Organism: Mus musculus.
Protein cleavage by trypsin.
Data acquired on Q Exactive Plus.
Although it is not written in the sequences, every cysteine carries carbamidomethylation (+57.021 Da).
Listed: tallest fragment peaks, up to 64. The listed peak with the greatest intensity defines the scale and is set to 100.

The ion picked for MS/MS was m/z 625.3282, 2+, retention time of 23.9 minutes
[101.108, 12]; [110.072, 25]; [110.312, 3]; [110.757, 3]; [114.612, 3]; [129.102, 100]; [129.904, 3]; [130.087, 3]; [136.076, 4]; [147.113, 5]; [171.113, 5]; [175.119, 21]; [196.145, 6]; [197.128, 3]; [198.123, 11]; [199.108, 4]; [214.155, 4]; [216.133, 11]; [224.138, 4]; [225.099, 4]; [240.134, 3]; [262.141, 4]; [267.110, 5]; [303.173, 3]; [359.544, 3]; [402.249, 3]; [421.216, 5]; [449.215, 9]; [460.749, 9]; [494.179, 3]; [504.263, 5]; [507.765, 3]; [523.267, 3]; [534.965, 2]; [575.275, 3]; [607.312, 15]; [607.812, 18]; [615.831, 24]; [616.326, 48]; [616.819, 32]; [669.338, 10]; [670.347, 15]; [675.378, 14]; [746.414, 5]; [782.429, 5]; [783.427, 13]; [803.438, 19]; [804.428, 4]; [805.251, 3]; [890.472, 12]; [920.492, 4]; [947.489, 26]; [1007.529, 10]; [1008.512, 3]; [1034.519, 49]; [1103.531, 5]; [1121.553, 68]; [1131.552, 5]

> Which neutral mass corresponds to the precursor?
1248.642 Da. Working: subtract the proton mass 1.00728 from the m/z, then multiply by 2.

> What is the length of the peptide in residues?
Number of residues: 13.

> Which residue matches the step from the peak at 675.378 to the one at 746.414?
Observed 71.036, residue mass 71.037, matched to alanine (A).

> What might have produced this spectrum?
1) KSSGSGASSVVQR 0.99

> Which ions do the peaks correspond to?
101.108 a1, 175.119 y1, 198.123 b2-H2O, 199.108 b2-NH3, 216.133 b2, 303.173 y2, 402.249 y3, 575.275 b7, 616.326 prec-H2O 2+, 616.819 prec-NH3 2+, 675.378 y6, 746.414 y7, 803.438 y8, 890.472 y9, 947.489 b11, 1034.519 y11, 1103.531 y12-H2O, 1121.553 y12

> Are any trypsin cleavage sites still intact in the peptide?
Total missed: 1 (after K1).

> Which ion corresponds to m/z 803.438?
Ion: y8. m/z: 803.438. Corresponds to the last 8 residues (GASSVVQR), charge 1+.

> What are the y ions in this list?
y1, y2, y3, y6, y7, y8, y9, y11 and y12.

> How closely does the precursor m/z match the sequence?
The theoretical value, m/z 625.3284, yields a relative error of -0.3 ppm.